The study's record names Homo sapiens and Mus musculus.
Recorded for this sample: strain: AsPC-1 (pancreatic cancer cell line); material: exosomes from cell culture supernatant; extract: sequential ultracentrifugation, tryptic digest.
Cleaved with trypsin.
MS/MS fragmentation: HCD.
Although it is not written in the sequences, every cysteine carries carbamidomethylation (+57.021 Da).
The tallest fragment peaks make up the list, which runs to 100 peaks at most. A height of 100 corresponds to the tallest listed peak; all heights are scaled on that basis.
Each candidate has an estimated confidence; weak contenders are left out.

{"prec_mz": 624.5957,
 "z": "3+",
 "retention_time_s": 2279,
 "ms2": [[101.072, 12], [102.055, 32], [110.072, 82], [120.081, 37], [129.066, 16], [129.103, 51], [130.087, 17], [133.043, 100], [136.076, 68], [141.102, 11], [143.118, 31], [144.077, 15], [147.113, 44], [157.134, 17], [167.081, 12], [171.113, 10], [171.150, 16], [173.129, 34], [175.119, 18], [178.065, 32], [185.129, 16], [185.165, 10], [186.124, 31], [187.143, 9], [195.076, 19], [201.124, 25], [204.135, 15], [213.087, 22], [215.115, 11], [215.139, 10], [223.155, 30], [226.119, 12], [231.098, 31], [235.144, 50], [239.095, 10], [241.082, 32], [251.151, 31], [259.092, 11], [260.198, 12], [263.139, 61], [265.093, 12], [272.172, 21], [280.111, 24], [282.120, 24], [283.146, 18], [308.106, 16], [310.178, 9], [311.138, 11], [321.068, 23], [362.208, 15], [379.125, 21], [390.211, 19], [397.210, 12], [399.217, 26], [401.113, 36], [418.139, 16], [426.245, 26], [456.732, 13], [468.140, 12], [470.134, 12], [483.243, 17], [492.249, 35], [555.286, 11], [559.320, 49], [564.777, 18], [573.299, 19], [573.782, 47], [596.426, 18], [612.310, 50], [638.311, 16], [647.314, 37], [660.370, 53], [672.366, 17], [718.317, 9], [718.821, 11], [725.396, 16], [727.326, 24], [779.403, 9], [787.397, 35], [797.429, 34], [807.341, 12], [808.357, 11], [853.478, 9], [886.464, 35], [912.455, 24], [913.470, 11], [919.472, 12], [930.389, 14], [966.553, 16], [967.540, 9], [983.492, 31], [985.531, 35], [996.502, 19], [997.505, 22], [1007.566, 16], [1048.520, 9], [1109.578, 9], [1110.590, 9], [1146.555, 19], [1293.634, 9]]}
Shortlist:
1. EECCFYADHTGLVRD: 50%
2. EECCFYADHTGIVRD: 50%
The I/L forms fit the peaks equally well.
Identified fragments (best match): 133.043 [C(cam) immonium] | 110.072 [H immonium] | 136.076 [Y immonium] | 660.370 [y6] | 559.320 [y5] | 573.782 [y10^2+] | 120.081 [F immonium] | 647.314 [y11^2+] | 401.113 [b3-H2O] | 492.249 [y9^2+] | 797.429 [y7] | 102.055 [a1] | 241.082 [b2-H2O] | 231.098 [a2] | 983.492 [y9] | 399.217 [y7^2+] | 727.326 [y12^2+] | 912.455 [y8] | 1146.555 [y10] | 390.211 [y7-H2O^2+] | 564.777 [y10-H2O^2+] | 483.243 [y9-H2O^2+] | 638.311 [y11-H2O^2+] | 456.732 [y8^2+] | 468.140 [internal CCF] | 807.341 [y13^2+] | 718.821 [y12-NH3^2+] | 259.092 [b2] | 1293.634 [y11] | 718.317 [y12-H2O^2+]